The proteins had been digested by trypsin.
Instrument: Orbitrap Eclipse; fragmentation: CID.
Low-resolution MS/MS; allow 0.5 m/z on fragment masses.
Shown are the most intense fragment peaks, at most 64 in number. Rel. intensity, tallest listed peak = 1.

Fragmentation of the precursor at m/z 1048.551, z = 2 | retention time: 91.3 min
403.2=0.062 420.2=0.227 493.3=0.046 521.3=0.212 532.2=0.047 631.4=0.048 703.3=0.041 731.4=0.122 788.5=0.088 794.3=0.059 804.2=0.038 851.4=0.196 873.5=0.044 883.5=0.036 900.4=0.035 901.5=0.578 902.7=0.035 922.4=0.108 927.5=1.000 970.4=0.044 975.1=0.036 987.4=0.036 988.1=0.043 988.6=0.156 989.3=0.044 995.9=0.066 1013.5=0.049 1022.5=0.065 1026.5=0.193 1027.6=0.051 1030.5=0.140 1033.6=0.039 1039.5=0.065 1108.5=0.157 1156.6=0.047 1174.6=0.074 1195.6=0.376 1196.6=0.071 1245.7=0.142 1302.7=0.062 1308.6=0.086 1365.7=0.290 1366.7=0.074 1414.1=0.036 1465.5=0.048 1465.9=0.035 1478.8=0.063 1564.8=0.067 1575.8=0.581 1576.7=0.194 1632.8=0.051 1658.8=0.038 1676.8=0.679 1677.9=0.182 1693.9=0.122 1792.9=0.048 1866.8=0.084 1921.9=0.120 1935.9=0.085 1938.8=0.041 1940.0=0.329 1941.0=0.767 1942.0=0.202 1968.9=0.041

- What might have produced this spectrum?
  {"[TMTpro]-DTPLGLSWAGYVEVER": 0.99}

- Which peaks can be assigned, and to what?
  y3 403.2; b1 420.2; a2 493.3; b2 521.3; y4 532.2; y5 631.4; a4 703.3; b4 731.4; b5 788.5; y6 794.3; y7 851.4; a6 873.5; b6-H2O 883.5; b6 901.5; y8 922.4; b7 988.6; prec-H2O++ 1039.5; y9 1108.5; b8-H2O 1156.6; b8 1174.6; y10 1195.6; y10 iso1 1196.6; b9 1245.7; b10 1302.7; y11 1308.6; y12 1365.7; y12 iso1 1366.7; b11 1465.9; y13 1478.8; b12 1564.8; y14 1575.8; y14 iso1 1576.7; y15-H2O 1658.8; y15 1676.8; y15 iso1 1677.9; b13 1693.9; b14 1792.9; b15 1921.9

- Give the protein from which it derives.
  beta-N-acetylhexosaminidase (KY5_2925c, A0A291Q8Z3), residues 430 to 445.

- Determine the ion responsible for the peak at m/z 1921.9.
  m/z: 1921.9 | Ion: b15 | Description: the first 15 residues (DTPLGLSWAGYVEVE), charge 1+

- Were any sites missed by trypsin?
  Missed sites: 0.

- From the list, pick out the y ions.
  y3, y4, y5, y6, y7, y8, y9, y10, y11, y12, y13, y14 and y15.